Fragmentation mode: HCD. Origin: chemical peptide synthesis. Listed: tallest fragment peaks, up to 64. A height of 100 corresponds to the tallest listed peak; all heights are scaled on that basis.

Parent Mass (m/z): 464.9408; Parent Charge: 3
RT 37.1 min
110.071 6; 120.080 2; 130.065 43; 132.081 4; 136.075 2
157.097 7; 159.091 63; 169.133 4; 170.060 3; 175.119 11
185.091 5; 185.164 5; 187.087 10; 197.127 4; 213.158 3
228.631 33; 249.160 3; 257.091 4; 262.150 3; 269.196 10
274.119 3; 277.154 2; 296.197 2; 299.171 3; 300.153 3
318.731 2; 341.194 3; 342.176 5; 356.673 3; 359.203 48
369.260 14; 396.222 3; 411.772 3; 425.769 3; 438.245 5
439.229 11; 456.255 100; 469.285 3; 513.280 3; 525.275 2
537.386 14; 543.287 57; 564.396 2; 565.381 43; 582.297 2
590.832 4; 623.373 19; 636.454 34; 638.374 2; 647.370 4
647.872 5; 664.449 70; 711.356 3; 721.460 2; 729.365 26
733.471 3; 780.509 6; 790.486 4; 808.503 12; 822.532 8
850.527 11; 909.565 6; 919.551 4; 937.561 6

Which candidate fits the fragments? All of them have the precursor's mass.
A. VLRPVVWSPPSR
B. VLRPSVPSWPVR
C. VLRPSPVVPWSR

The answer is A, VLRPVVWSPPSR. Totals of matched b and y ions: 17 for A, 5 for B and 6 for C.

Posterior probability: 0.99
Peak identities:
- internal SP-CO, 157.097
- immonium W, 159.091
- internal PV-CO, 169.133
- y1, 175.119
- internal SP, 185.091
- a2, 185.164
- internal PV, 197.127
- b2, 213.158
- y4++, 228.631
- y2, 262.150
- internal WS, 274.119
- internal PVV, 296.197
- y3-H2O, 341.194
- y3-NH3, 342.176
- y6-NH3++, 356.673
- y3, 359.203
- b3, 369.260
- b7++, 425.769
- y4-H2O, 438.245
- y4-NH3, 439.229
- y4, 456.255
- b8++, 469.285
- y5-H2O, 525.275
- a5, 537.386
- y5, 543.287
- b5, 565.381
- y10++, 590.832
- a6, 636.454
- y11-H2O++, 638.374
- y11++, 647.370
- y11++ iso1, 647.872
- b6, 664.449
- y6-H2O, 711.356
- y6, 729.365
- a7, 822.532
- b7, 850.527
- a8, 909.565
- b8-H2O, 919.551
- b8, 937.561